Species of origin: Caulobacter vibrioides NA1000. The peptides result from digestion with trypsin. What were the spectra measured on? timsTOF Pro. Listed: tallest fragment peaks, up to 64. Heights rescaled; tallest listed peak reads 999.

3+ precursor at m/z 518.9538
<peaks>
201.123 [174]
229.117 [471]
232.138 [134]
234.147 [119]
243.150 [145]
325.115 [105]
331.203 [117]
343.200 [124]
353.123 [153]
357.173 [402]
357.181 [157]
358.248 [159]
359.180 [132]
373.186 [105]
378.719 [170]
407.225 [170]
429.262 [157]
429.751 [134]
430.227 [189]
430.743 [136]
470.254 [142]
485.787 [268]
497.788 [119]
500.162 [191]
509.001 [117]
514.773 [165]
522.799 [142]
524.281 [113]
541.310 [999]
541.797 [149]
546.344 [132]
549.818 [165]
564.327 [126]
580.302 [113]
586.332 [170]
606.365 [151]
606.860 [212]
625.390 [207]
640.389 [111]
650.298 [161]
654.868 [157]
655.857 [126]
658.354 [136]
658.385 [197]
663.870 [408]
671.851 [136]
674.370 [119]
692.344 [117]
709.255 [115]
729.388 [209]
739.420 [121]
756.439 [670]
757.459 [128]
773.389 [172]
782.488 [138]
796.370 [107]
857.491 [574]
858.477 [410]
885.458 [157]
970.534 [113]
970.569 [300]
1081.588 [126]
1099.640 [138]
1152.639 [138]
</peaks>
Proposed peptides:
1) DIDIQITGLRPGEK - 0.99
PTMs: none; Calculated mass: 1553.8413 Da; Precursor error: -1.1 ppm; Share of listed intensity explained: 42%; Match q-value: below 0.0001; Measured neutral mass: 1553.840 Da
Ions assigned: 430.227: y4 | 586.332: y5 | 756.439: y7 | 378.719: y7 2+ | 857.491: y8 | 970.569: y9 | 485.787: y9 2+ | 549.818: y10 2+ | 606.365: y11 2+ | 663.870: y12 2+ | 229.117: b2 | 739.420: y7-NH3 | 1081.588: y10-NH3 | 541.310: y10-NH3 2+ | 654.868: y12-H2O 2+ | 201.123: a2 | 343.200: internal QIT